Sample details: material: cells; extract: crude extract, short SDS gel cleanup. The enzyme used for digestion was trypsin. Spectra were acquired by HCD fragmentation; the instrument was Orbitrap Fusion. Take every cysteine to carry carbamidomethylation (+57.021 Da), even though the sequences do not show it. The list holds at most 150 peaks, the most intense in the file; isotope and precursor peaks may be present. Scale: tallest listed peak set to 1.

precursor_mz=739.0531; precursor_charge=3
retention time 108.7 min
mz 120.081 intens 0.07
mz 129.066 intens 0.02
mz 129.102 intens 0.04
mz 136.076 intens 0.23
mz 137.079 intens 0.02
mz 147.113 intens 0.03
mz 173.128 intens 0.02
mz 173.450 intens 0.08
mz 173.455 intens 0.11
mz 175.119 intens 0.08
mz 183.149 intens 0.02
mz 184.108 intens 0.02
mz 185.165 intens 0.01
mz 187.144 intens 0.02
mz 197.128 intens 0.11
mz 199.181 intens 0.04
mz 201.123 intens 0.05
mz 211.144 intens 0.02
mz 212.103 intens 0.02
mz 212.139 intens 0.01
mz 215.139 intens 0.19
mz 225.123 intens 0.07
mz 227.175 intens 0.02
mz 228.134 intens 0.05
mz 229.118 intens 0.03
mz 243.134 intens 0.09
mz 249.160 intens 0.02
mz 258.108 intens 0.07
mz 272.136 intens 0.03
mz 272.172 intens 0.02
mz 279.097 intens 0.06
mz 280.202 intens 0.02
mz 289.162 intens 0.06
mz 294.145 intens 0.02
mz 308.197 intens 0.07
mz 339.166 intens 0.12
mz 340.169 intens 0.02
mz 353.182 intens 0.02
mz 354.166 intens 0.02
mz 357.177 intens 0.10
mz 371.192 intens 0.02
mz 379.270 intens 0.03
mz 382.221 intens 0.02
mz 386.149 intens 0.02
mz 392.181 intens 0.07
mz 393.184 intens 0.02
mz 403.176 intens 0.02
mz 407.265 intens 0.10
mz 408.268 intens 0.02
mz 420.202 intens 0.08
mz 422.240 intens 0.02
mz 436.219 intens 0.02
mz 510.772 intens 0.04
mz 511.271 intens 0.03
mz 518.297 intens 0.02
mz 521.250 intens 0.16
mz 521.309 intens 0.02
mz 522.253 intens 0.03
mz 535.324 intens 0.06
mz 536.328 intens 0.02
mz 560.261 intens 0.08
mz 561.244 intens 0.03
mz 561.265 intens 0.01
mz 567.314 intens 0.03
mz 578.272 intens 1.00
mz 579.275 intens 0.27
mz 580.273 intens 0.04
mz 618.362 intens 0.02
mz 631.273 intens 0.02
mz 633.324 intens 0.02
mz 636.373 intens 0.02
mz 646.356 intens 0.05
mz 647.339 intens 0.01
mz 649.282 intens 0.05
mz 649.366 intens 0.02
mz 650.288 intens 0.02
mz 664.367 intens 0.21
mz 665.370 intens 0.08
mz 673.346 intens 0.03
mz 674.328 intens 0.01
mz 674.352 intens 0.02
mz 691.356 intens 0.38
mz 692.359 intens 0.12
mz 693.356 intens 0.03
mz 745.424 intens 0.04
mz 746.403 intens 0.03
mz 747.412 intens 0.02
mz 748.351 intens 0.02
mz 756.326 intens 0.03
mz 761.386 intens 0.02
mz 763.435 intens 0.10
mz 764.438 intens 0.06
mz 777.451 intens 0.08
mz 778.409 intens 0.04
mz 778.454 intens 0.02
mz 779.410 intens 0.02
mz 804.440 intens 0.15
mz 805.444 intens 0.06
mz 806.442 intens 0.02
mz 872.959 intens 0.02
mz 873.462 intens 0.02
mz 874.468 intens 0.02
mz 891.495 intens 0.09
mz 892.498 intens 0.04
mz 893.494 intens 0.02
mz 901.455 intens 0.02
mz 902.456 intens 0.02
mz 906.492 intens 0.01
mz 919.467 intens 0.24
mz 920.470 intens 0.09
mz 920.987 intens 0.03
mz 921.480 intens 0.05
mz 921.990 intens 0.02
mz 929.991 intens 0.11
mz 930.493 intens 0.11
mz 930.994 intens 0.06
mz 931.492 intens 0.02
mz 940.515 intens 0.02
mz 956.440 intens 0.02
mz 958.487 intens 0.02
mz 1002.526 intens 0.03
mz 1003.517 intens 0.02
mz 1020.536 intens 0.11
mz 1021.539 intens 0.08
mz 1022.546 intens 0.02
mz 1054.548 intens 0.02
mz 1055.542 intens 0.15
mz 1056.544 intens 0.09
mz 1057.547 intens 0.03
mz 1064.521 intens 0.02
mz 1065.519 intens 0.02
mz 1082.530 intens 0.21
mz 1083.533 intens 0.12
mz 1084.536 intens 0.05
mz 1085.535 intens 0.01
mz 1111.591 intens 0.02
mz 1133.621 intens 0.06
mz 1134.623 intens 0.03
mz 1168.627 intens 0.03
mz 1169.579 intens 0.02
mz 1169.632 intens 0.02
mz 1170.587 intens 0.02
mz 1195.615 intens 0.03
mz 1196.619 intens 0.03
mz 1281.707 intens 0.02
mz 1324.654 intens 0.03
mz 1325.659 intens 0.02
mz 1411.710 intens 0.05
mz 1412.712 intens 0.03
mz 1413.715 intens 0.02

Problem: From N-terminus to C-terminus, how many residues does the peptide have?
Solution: The peptide is 19 residues long.

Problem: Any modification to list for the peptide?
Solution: The answer is no.

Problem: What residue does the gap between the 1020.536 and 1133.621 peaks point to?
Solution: Measured gap 113.085 versus residue mass 113.084: a match to leucine or isoleucine (L/I).

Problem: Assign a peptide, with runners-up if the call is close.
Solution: EINPPLVQELYDLLGTMNR
Estimated confidence: confident, 99%
Competing matches: n/a

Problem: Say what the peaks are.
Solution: 578.272: y5; 691.356: y6; 579.275: y5 isotope; 919.467: y8; 136.076: imm(Y); 1082.530: y9; 664.367: b6; 215.139: a2; 521.250: y4; 804.440: y7; 692.359: y6 isotope; 1083.533: y9 isotope; 339.166: b3-H2O; 929.991: y16++; 1020.536: b9; 930.493: y16++ isotope; 357.177: b3; 763.435: b7; 407.265: internal-PPLV; 243.134: b2; 891.495: b8; 920.470: y8 isotope; 420.202: y3; 1021.539: b9 isotope; 560.261: y5-H2O; 665.370: b6 isotope; 175.119: y1; 308.197: internal-PPL; 392.181: internal-LYD; 225.123: b2-H2O; 258.108: internal-QE; 535.324: internal-PPLVQ; 930.994: y16++ 2nd isotope; 1133.621: b10; 764.438: b7 isotope; 279.097: internal-YD; 805.444: y7 isotope; 289.162: y2; 1084.536: y9 2nd isotope; 201.123: internal-DL-CO; 228.134: internal-IN; 646.356: b6-H2O; 1411.710: b12; 921.480: y8 2nd isotope; 892.498: b8 isotope; 745.424: b7-H2O; 580.273: y5 2nd isotope; 199.181: internal-LL-CO; 522.253: y4 isotope; 561.244: y5-NH3; 567.314: internal-PLVQE; 1134.623: b10 isotope; 229.118: internal-DL; 1195.615: y10; 272.136: y2-NH3; 1324.654: y11; 746.403: b7-NH3; 673.346: y6-H2O; 1002.526: b9-H2O; 1196.619: y10 isotope; 920.987: y16-H2O++; 693.356: y6 2nd isotope; 1412.712: b12 isotope; 1022.546: b9 2nd isotope; 371.192: internal-QEL; 1325.659: y11 isotope; 873.462: y15-NH3++ isotope; 901.455: y8-H2O; 227.175: internal-LL; 403.176: y3-NH3; 422.240: internal-INPP; 872.959: y15-NH3++; 211.144: internal-PL; 636.373: a6; 1003.517: b9-NH3; 183.149: internal-PL-CO; 931.492: y16++ 3rd isotope; 536.328: internal-PPLVQ isotope; 353.182: internal-QEL-H2O; 212.103: internal-NP; 436.219: b4-H2O; 137.079: imm(Y) isotope; 340.169: b3-H2O isotope; 1065.519: y9-H2O isotope; 902.456: y8-H2O isotope; 747.412: b7-NH3 isotope; 393.184: internal-LYD isotope; 1064.521: y9-H2O; 806.442: y7 2nd isotope; 184.108: internal-NP-CO; 1413.715: b12 2nd isotope; 408.268: internal-PPLV isotope; 674.352: y6-H2O isotope; 893.494: b8 2nd isotope; 1085.535: y9 3rd isotope; 647.339: b6-NH3; 561.265: y5-H2O isotope; 674.328: y6-NH3